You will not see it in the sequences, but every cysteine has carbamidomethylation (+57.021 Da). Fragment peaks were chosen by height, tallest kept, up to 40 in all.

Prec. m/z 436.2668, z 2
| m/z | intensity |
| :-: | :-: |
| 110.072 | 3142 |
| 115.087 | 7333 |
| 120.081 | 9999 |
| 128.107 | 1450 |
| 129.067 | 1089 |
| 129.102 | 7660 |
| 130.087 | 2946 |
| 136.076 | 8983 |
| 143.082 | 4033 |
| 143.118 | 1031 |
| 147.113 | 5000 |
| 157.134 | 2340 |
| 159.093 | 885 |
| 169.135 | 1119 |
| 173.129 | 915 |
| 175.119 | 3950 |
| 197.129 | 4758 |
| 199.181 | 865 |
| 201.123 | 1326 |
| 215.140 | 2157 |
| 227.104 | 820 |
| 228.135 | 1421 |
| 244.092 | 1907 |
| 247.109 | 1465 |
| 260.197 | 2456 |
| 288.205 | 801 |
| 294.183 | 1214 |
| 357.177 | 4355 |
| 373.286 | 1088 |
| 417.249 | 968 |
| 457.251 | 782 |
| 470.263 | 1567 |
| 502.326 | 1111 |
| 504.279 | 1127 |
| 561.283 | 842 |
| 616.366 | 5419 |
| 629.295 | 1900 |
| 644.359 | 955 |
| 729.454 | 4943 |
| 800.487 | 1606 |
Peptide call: AALNELLK
Confidence: confident
Modified residues: none
Monoisotopic mass: 870.5175 Da
Explained intensity: 46%
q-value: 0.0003
Protein's organism: Homo sapiens
Measured neutral mass: 870.519 Da
Peak annotations: 129.102 [y1-H2O] | 115.087 [a2] | 616.366 [y5] | 147.113 [y1] | 729.454 [y6] | 357.177 [internal-LNE] | 143.082 [b2] | 130.087 [y1-NH3] | 260.197 [y2] | 800.487 [y7] | 470.263 [internal-LNEL] | 502.326 [y4] | 373.286 [y3]

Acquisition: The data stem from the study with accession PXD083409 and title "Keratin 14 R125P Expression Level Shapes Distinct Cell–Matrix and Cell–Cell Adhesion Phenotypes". Taxonomy: Homo sapiens. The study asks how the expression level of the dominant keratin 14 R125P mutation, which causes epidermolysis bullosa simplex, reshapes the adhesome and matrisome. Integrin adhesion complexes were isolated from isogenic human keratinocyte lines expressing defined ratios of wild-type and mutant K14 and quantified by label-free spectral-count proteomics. The sample: material: integrin adhesion complexes from keratinocytes; time: 72 h culture; extract: DTBP-crosslinked integrin adhesion complex isolation, in-gel trypsin digestion. The protease here was trypsin. These spectra were measured on Q Exactive HF.